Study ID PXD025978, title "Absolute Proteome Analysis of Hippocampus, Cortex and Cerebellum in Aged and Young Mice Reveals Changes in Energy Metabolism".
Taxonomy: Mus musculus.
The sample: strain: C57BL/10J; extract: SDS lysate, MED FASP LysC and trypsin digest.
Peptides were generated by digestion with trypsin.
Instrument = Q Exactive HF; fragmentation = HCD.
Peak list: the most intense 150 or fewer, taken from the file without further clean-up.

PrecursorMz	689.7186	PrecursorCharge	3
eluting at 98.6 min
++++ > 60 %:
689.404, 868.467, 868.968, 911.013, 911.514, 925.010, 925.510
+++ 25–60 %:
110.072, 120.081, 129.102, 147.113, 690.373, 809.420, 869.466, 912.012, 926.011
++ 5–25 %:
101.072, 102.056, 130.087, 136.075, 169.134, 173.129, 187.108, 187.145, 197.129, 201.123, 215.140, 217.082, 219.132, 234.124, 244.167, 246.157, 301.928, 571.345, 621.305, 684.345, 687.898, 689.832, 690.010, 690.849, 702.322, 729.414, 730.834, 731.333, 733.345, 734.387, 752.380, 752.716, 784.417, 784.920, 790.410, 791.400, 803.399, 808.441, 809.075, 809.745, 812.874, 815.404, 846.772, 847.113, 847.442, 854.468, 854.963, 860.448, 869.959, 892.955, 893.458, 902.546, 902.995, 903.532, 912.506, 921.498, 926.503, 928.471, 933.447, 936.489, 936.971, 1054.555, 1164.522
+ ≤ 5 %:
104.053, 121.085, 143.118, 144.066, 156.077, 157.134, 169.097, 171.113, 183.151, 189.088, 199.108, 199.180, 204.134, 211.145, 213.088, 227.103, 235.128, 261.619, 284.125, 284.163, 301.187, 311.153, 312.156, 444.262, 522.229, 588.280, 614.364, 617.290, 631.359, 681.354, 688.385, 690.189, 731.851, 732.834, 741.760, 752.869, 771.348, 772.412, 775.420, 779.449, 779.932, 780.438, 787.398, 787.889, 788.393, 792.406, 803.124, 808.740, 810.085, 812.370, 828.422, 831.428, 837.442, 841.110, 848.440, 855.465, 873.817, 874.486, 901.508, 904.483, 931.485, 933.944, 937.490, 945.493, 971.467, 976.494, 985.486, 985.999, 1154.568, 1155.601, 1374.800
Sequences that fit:
* RSASADNLILPRWSPAIIS (fairly confident)
Molecular formula: C92H151N27O27
Theoretical neutral mass: 2066.1273 Da
Mass error: +3.2 ppm
Matched intensity: 29%
Cleavages seen: 7 of 18
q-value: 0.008
Protein match: Cyclin-Y (Ccny, Q8BGU5)
Protein's organism: Mus musculus
Observed mass: 2066.134 Da
Order taken from the database: R1-D6, L10-S14, P15-A16, I18-S19
Annotated peaks: y2-H2O+ at 201.123, y2+ at 219.132, b6+ at 588.280, b7+ at 702.322, b14-H2O++ at 775.420, b14++ at 784.417, b14++ M+1 at 784.920, b8+ at 815.404, b16++ at 868.467, b16++ M+1 at 868.968, b16++ M+2 at 869.466, b17++ at 925.010, b17++ M+1 at 925.510, b17++ M+2 at 926.011, b9+ at 928.471